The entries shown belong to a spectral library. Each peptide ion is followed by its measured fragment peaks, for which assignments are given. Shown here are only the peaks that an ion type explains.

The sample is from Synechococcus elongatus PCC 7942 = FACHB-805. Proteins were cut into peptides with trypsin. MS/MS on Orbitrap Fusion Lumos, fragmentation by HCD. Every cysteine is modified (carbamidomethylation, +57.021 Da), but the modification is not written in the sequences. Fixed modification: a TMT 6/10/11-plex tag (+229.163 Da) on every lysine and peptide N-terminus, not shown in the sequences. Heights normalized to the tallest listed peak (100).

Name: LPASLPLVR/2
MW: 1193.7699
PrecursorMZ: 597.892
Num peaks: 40
112.087 2 immonium R-NH3
141.102 2 int. PA-CO
157.108 1 y1-H2O
158.093 4 y1-NH3
169.098 3 int. PA
175.119 35 y1
183.149 5 int. LP-CO
211.145 7 int. LP
230.171 100 whole tag
238.119 2 int. PAS-H2O
256.130 5 int. PAS
257.161 7 y2-NH3
274.188 2 y2
310.213 3 int. PLV
315.260 54 a1
343.255 58 b1
369.214 4 int. PASL
370.245 1 y3-NH3
426.769 2 y8²⁺
440.308 2 b2
466.266 2 int. PASLP
467.298 16 y4-NH3
483.351 1 a3
484.325 10 y4
511.345 4 b3
579.351 2 int. PASLPL
580.366 3 b4-H2O
588.889 2 precursor-H2O²⁺
683.467 4 a5
684.437 5 y6
693.449 2 b5-H2O
711.461 23 b5
755.478 6 y7
808.512 1 b6
834.522 2 y8-H2O
835.508 3 y8-NH3
852.531 90 y8
893.603 1 a7
921.598 6 b7
1020.662 2 b8
Match confidence: 99%

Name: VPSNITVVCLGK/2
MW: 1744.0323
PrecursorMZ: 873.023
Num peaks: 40
133.043 1 immonium C(cam)
185.092 2 int. PS
230.170 100 whole tag
281.125 4 int. PSN-H2O
299.135 15 int. PSN
301.244 68 a1
329.239 88 b1
376.276 9 y1
412.219 8 int. PSNI
426.292 2 b2
433.297 19 y2
513.267 6 int. PSNIT
513.323 3 b3
546.381 11 y3
599.371 2 a4
612.336 5 int. PSNITV
627.366 11 b4
706.412 23 y4
708.908 3 y11²⁺
712.456 5 a5
740.451 6 b5
805.480 25 y5
823.486 1 b6-H2O
841.498 8 b6
864.017 2 precursor-H2O²⁺
864.514 4 precursor-NH3²⁺
904.549 10 y6
912.569 2 a7
922.555 2 b7-H2O
940.567 7 b7
1005.596 18 y7
1039.635 6 b8
1118.682 4 y8
1199.667 4 b9
1232.724 3 y9
1312.743 2 b10
1319.756 3 y10
1398.790 2 y11-H2O
1399.786 2 y11-NH3
1416.808 42 y11
Match confidence: 99%